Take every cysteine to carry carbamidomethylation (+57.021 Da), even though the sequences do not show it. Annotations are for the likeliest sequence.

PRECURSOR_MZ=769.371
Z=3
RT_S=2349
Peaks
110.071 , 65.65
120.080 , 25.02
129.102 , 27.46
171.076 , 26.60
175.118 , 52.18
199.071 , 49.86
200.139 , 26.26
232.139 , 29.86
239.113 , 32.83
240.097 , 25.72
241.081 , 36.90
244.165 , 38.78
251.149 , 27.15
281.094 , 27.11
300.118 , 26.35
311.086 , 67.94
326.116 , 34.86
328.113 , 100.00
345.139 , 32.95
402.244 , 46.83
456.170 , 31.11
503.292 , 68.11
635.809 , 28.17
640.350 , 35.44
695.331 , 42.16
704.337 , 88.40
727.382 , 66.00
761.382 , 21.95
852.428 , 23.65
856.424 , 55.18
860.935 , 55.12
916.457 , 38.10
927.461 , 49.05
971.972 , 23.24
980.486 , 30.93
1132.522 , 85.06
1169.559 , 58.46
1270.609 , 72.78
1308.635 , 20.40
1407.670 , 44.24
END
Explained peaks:
110.071  imm H
175.118  y1
232.139  y2
239.113  internal-HT
251.149  internal-IH
402.244  y4
503.292  y5
635.809  y12 2+
640.350  y6
695.331  y13-H2O 2+
704.337  y13 2+
727.382  y7
852.428  y16-NH3 2+
856.424  y8
860.935  y16 2+
916.457  y17-NH3 2+
927.461  y9
980.486  y18-NH3 2+
1169.559  y11
1270.609  y12
1407.670  y13
Peptide: AQ[Deamidated]EQQSLIHTNQAESHTAVGR
Assignment confidence: possible
Could also be: AQEQQ[Deamidated]SLIHTNQAESHTAVGR, unlikely; AQEQ[Deamidated]QSLIHTNQAESHTAVGR, unlikely
The fragments leave the site open.
Protein: Multimerin-1 (MMRN1, Q13201) | Measured neutral mass: 2305.091 Da

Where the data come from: Organism: Homo sapiens. Protease: trypsin. MS/MS fragmentation: HCD.